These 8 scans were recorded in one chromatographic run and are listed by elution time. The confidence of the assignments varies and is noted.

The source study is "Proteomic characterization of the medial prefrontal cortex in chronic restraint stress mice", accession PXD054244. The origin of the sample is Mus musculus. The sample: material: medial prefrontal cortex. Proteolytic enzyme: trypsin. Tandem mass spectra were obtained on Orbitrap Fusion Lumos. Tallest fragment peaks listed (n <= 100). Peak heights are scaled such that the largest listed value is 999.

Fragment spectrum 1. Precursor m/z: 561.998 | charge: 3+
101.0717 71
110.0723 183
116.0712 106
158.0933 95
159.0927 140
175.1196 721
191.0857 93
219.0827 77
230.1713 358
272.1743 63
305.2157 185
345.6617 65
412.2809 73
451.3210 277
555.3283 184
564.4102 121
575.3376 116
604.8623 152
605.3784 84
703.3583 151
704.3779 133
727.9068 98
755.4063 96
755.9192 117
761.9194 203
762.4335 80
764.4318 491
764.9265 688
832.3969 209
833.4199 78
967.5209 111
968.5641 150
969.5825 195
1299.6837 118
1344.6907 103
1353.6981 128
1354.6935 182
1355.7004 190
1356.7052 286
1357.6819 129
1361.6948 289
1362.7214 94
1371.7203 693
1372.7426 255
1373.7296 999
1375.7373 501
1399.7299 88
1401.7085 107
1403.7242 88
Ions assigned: 175.1196 -> y1 +R, 575.3376 -> y5, 704.3779 -> y6 +E, 833.4199 -> y7 +E, 555.3283 -> b4(2+), 604.8623 -> b5(2+) +V, 158.0933 -> y1-17, 305.2157 -> intact tag
Peptide candidates:
1. (+304.21)-NK(+304.21)EEVMAVR 0.90
Matched intensity: 16%; Backbone bonds with an ion: 5 of 8; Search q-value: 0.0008; Species: Mus musculus; Order not shown by the fragments: N1-K2, M6-V8

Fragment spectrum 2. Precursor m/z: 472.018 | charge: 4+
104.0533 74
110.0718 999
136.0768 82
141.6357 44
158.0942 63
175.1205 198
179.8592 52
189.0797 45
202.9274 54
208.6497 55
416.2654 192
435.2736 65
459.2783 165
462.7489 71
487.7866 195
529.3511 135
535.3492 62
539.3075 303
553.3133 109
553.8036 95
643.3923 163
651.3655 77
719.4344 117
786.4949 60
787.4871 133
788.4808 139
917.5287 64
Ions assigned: 175.1205 -> y1 +R, 416.2654 -> y4 +GAL, 529.3511 -> y5 +L, 643.3923 -> y6 +N, 459.2783 -> b5(2+), 487.7866 -> b6(2+) +G, 553.3133 -> b7(2+) +M, 158.0942 -> y1-17, 104.0533 -> imm M, 110.0718 -> imm H
Peptide candidates:
1. (+304.21)-RLVEDGMHNLGALR 0.99
Matched intensity: 60%; Backbone bonds with an ion: 7 of 13; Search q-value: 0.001; Species: Mus musculus; Order not shown by the fragments: R1-D5, G11-L13

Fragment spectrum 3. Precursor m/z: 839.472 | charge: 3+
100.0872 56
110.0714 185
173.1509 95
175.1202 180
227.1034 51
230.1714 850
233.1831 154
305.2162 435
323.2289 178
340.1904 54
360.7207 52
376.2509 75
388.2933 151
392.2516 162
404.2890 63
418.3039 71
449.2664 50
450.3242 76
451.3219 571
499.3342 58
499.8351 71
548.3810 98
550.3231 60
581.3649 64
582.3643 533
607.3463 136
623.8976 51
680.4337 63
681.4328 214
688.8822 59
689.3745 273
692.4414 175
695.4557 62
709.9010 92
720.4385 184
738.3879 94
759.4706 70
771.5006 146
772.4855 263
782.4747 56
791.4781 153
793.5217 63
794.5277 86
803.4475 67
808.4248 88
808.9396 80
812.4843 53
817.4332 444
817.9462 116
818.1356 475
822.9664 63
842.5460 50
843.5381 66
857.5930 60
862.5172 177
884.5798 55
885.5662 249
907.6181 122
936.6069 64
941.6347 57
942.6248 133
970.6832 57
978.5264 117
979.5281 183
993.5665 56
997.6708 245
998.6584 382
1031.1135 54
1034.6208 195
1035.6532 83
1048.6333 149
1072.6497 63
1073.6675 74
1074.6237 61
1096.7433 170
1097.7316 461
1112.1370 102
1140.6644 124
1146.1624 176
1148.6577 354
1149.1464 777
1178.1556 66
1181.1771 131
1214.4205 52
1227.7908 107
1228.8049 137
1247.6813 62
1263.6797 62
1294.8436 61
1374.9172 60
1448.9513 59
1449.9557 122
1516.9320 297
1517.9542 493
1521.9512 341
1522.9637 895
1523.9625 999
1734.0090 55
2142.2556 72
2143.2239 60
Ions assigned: 451.3219 -> y1 +K(+304.21), 582.3643 -> y2 +M, 695.4557 -> y3 +I, 1034.6208 -> y6 +PEL, 392.2516 -> b1 +(+304.21)-S, 449.2664 -> b2 +G, 550.3231 -> b3 +T, 607.3463 -> b4 +G, 720.4385 -> b5 +I, 791.4781 -> b6 +A, 862.5172 -> b7 +A, 305.2162 -> intact tag
Peptide candidates:
1. (+304.21)-SGTGIAAM(+15.99)SVMRPELIMK(+304.21) 0.55
2. (+304.21)-SGTGIAAMSVM(+15.99)RPELIMK(+304.21) 0.35
The site of the modification is ambiguous.
Species: Mus musculus

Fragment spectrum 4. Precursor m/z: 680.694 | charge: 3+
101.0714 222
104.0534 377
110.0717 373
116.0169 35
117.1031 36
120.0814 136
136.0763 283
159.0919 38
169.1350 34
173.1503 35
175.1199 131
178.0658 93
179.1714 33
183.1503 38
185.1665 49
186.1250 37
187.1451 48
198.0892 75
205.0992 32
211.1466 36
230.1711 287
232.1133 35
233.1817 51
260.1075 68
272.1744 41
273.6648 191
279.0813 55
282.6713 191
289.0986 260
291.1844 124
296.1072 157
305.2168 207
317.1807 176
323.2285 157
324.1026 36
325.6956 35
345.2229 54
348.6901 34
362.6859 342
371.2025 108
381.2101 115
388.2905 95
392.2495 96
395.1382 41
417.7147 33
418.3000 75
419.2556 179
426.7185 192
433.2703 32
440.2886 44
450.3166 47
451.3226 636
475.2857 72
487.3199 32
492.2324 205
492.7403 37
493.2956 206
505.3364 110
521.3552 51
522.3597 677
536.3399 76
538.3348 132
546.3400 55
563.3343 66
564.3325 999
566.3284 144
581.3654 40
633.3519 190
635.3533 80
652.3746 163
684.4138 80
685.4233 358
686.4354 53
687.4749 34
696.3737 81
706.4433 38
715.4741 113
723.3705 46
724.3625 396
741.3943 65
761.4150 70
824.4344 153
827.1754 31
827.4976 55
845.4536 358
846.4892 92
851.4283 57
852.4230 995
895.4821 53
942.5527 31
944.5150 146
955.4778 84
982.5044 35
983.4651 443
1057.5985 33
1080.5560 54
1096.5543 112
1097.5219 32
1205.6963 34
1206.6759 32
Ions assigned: 451.3226 -> y1 +K(+304.21), 522.3597 -> y2 +A, 685.4233 -> y3 +Y, 845.4536 -> y4 +C(+57.02), 944.5150 -> y5 +V, 1057.5985 -> y6 +L, 392.2495 -> b1 +(+304.21)-S, 493.2956 -> b2 +T, 564.3325 -> b3 +A, 724.3625 -> b4 +C(+57.02), 852.4230 -> b5 +Q, 983.4651 -> b6 +M, 1096.5543 -> b7 +L, 505.3364 -> y2-17, 475.2857 -> b2-18, 536.3399 -> a3, 696.3737 -> a4, 232.1133 -> internal QM-28, 260.1075 -> internal QM, 289.0986 -> internal C(+57.02)Q, 296.1072 -> internal C(+57.02)Y-28, 324.1026 -> internal C(+57.02)Y, 395.1382 -> internal C(+57.02)YA, 101.0714 -> imm Q, 104.0534 -> imm M, 136.0763 -> imm Y, 305.2168 -> intact tag
Peptide candidates:
1. (+304.21)-STAC(+57.02)QMLVC(+57.02)YAK(+304.21) 0.99
Matched intensity: 54%; Backbone bonds with an ion: 11 of 11; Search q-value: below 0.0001; Species: Mus musculus; Order not shown by the fragments: none

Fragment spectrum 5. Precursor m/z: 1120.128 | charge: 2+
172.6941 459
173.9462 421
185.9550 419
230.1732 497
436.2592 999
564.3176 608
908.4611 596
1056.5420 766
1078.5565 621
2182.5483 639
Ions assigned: 436.2592 -> b1 +(+304.21)-M, 564.3176 -> b2 +Q, 908.4611 -> b5 +TEN, 1078.5565 -> b7 +LG
Peptide candidates:
1. (+304.21)-MQTENLGVVYYVSK(+304.21) 0.90
Matched intensity: 47%; Backbone bonds with an ion: 4 of 13; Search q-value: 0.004; Species: Mus musculus; Order not shown by the fragments: T3-N5, L6-G7, V8-K14

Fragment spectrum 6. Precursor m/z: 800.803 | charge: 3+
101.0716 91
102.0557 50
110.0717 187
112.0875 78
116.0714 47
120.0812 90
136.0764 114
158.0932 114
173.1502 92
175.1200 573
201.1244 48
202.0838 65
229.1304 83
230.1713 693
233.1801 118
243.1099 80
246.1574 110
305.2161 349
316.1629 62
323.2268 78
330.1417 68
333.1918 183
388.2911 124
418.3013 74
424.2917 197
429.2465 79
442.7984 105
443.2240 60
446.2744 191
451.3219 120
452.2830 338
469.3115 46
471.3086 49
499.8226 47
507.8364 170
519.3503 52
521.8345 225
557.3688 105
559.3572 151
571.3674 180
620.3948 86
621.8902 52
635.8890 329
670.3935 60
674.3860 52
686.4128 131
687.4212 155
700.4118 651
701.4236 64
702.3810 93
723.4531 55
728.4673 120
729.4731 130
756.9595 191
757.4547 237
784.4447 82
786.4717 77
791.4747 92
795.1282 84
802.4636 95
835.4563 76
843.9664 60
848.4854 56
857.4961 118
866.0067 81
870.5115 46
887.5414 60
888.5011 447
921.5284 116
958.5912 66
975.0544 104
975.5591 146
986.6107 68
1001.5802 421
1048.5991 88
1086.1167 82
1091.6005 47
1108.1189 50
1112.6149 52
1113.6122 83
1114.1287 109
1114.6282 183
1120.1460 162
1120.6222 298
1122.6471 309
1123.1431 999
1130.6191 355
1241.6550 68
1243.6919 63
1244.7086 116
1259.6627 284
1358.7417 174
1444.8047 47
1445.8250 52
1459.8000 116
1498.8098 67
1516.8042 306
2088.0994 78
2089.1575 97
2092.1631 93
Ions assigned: 175.1200 -> y1 +R, 246.1574 -> y2 +A, 333.1918 -> y3 +S, 446.2744 -> y4 +L, 559.3572 -> y5 +I, 687.4212 -> y6 +Q, 888.5011 -> y8 +SN, 1001.5802 -> y9 +L, 1130.6191 -> y10 +E, 1259.6627 -> y11 +E, 1358.7417 -> y12 +V, 1459.8000 -> y13 +T, 1516.8042 -> y14 +G, 975.0544 -> y15(2+) +K(+304.21), 452.2830 -> b1 +(+304.21)-F, 442.7984 -> b2(2+) +K(+304.21), 471.3086 -> b3(2+) +G, 521.8345 -> b4(2+) +T, 571.3674 -> b5(2+) +V, 635.8890 -> b6(2+) +E, 700.4118 -> b7(2+) +E, 756.9595 -> b8(2+) +L, 857.4961 -> b10(2+) +SN, 921.5284 -> b11(2+) +Q, 158.0932 -> y1-17, 229.1304 -> y2-17, 316.1629 -> y3-17, 429.2465 -> y4-17, 670.3935 -> y6-17, 784.4447 -> y7-17, 1112.6149 -> y10-18, 1113.6122 -> y10-17, 1241.6550 -> y11-18, 1498.8098 -> y14-18, 791.4747 -> b9-18(2+), 848.4854 -> b10-18(2+), 424.2917 -> a1, 795.1282 -> prec-17(3+), 201.1244 -> internal TV, 202.0838 -> internal SN, 243.1099 -> internal NQ, 330.1417 -> internal SNQ, 443.2240 -> internal LSNQ, 101.0716 -> imm Q, 102.0557 -> imm E, 112.0875 -> imm R-17, 120.0812 -> imm F, 305.2161 -> intact tag, 757.4547 -> b8(2+) isotope, 975.5591 -> y15(2+) isotope
Peptide candidates:
1. (+304.21)-FK(+304.21)GTVEELSNQILSAR 0.99
Matched intensity: 57%; Backbone bonds with an ion: 14 of 15; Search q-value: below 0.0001; Species: Mus musculus; Order not shown by the fragments: S9-N10

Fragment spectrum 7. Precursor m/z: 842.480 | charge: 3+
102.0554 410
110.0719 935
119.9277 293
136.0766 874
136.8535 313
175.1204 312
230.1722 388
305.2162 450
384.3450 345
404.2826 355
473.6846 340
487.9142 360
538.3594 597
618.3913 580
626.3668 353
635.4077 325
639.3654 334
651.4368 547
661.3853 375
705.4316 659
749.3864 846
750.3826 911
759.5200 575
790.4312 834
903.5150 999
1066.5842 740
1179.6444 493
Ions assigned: 538.3594 -> y2 +SK(+304.21), 651.4368 -> y3 +I, 661.3853 -> b3 +(+304.21)-NLE, 790.4312 -> b4 +E, 903.5150 -> b5 +L, 1066.5842 -> b6 +Y, 1179.6444 -> b7 +L, 102.0554 -> imm E, 110.0719 -> imm H, 136.0766 -> imm Y, 305.2162 -> intact tag
Peptide candidates:
1. (+304.21)-NLEELYLVGSLSHDISK(+304.21) 0.90
Matched intensity: 50%; Backbone bonds with an ion: 7 of 16; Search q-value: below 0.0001; Species: Mus musculus; Order not shown by the fragments: N1-E3, V8-D14, S16-K17

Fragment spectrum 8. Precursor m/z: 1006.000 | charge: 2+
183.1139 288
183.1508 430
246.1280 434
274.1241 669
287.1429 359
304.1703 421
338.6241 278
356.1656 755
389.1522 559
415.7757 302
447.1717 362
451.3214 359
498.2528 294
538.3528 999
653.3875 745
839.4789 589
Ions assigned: 451.3214 -> y1 +K(+304.21), 538.3528 -> y2 +S, 287.1429 -> b2 +(+42.01)-ML, 447.1717 -> b3 +C(+57.02), 389.1522 -> internal C(+57.02)LD
Peptide candidates:
1. (+42.01)-MLC(+57.02)LDPLGTEWDSK(+304.21) 0.90
Matched intensity: 34%; Backbone bonds with an ion: 4 of 13; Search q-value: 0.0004; Species: Mus musculus; Order not shown by the fragments: M1-L2, L4-D12